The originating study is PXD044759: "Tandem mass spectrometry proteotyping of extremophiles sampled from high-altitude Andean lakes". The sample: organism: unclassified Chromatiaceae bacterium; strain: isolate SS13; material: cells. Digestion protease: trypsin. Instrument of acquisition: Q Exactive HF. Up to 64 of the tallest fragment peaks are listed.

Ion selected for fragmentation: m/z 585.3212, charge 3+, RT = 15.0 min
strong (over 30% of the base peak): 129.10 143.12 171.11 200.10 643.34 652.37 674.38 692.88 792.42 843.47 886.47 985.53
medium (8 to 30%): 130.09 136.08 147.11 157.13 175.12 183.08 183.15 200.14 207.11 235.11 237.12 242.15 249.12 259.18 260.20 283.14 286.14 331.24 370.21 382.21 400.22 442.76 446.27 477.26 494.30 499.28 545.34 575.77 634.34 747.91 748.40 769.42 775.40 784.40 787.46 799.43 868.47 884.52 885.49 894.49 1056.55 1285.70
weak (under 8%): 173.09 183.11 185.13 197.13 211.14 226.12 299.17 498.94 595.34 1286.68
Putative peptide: GLAQVGDKVSFGTYALK (confidence 99%)
Molecular formula: C80H128N20O24
Error: +0.4 ppm
Matched intensity: 66%
Bonds covered: 13 of 16
Identified fragments:
129.10 → y1-H2O+
130.09 → y1-NH3+
136.08 → Imm-Y
143.12 → a2+
147.11 → y1+
157.13 → int. LA-CO
171.11 → b2+
185.13 → int. LA
200.10 → int. AQ
207.11 → int. SF-CO
235.11 → int. SF
242.15 → b3+
260.20 → y2+
299.17 → int. AQV
331.24 → y3+
370.21 → b4+
400.22 → y7++
477.26 → y4-NH3+
494.30 → y4+
595.34 → y5+
634.34 → y12-H2O++
643.34 → y12++
652.37 → y6+
692.88 → y13++
747.91 → y14-H2O++
748.40 → y14-NH3++
769.42 → b8+
792.42 → y15++
799.43 → y7+
886.47 → y8+
985.53 → y9+